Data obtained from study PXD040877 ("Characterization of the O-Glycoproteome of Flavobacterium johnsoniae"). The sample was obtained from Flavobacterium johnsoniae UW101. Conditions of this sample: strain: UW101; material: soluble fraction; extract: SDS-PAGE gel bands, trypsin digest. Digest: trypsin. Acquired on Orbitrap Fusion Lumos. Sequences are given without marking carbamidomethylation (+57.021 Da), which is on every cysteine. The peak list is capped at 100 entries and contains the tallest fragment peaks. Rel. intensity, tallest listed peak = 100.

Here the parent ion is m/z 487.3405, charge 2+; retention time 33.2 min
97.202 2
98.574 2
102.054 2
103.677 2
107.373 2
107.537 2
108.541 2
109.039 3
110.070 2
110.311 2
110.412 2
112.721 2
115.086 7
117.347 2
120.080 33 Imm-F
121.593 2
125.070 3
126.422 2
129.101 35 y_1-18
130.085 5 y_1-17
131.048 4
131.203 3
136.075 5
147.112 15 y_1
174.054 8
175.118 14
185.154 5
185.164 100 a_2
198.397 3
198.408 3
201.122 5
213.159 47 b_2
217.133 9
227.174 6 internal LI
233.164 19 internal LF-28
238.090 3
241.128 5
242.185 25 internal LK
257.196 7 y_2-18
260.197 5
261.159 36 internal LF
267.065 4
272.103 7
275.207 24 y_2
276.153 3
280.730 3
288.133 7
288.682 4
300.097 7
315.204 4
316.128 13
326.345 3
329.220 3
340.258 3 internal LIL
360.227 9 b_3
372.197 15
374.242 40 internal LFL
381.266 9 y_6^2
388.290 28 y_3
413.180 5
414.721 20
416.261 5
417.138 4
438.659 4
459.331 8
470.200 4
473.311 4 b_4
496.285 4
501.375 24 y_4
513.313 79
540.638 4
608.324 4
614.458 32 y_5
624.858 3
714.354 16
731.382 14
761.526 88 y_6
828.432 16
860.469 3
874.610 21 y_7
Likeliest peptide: VLFLILKK
Match confidence: 0.99
Error: -7.3 ppm; Bond coverage: 7 of 7; Protein match: Arginine--tRNA ligase (argS, A5FND6); Residues: 364-371; Order not fixed by the main ion series: none